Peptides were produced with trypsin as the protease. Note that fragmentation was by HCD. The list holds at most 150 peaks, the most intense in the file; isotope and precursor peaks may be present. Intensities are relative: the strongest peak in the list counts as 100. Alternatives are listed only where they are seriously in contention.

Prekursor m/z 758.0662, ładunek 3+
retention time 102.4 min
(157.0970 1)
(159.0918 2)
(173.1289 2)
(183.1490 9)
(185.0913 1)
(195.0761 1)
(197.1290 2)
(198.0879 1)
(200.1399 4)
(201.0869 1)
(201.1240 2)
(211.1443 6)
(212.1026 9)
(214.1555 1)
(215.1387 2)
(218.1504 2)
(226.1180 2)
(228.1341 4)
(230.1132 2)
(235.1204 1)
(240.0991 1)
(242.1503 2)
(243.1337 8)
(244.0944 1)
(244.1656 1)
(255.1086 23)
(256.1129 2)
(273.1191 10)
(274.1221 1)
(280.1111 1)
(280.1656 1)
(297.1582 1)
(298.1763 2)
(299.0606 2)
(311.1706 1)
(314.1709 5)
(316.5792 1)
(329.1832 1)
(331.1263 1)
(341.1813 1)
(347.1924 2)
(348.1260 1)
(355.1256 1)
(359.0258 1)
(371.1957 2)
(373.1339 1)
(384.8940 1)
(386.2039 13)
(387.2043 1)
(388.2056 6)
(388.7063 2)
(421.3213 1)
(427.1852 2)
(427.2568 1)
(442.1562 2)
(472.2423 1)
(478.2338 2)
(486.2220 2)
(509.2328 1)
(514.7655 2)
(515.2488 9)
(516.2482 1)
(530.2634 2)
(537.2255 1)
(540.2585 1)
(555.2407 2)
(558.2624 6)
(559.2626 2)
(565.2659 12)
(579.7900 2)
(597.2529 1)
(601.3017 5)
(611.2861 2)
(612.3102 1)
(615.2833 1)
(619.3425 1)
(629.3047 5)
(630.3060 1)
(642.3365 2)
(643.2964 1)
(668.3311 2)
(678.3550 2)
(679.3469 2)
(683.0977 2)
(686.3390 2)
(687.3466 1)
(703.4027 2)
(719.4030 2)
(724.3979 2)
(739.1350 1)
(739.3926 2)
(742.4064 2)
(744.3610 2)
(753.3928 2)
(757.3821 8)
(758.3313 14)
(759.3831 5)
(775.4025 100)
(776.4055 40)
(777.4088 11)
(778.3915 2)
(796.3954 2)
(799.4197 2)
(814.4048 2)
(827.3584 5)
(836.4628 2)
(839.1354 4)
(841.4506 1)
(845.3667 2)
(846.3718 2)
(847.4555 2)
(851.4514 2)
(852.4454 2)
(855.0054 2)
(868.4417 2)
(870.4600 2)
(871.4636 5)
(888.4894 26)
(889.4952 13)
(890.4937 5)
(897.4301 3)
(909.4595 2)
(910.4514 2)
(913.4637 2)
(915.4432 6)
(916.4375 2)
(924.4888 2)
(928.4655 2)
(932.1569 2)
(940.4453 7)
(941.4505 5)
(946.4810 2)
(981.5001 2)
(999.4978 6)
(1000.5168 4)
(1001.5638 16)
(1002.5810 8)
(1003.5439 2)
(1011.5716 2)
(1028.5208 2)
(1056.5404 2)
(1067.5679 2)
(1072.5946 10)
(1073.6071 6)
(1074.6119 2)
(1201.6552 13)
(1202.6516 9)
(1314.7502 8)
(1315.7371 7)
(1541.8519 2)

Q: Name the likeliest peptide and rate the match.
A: (carb)-TQLEQDSIIEALLPLSMEAK
Certainty: very high
Other candidates: none close

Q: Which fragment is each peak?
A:
ion	m/z
y7	775.4025
y7 13C	776.4055
y8	888.4894
b2-H2O	255.1086
y9	1001.5638
b3	386.2039
y11	1201.6552
y8 13C	889.4952
y5	565.2659
y7 13C2	777.4088
y10	1072.5946
b2	273.1191
b4	515.2488
int(LP-CO)	183.1490
y11 13C	1202.6516
int(LE)	243.1337
y12	1314.7502
b8-H2O	940.4453
y7²⁺	388.2056
int(PLSME)	558.2624
int(LP)	211.1443
y10 13C	1073.6071
y8 13C2	890.4937
y8-NH3	871.4636
b7-H2O	827.3584
int(IEA)	314.1709
b8-H2O 13C	941.4505
y2-H2O	200.1399
y2	218.1504
int(QLE)	371.1957
y4	478.2338
int(LE-CO)	215.1387
int(PLS)	298.1763
y7²⁺ 13C	388.7063
y3	347.1924
int(QL)	242.1503
int(LEQD)	486.2220
b7	845.3667
y10 13C2	1074.6119
y2-NH3	201.1240
int(PLSME) 13C	559.2626
y6	678.3550
b2-H2O 13C	256.1129
y3-H2O	329.1832
int(EQD-H2O)	355.1256
b3 13C	387.2043
int(PLS-H2O)	280.1656
int(IIEA)	427.2568
b2 13C	274.1221
b4 13C	516.2482
b5	643.2964
int(QL-CO)	214.1555
int(EA)	201.0869
int(SME)	348.1260
int(QD)	244.0944
int(EQD)	373.1339
int(QDS)	331.1263

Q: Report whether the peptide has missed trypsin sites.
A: No.

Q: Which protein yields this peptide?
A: Ras-responsive element-binding protein 1 (RREB1, Q92766), residues 594 to 613.

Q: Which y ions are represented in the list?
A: y2, y3, y4, y5, y6, y7, y8, y9, y10, y11 and y12.

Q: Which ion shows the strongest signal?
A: m/z 775.4025 is labelled y7, which refers to the last 7 residues (PLSMEAK), charge 1+.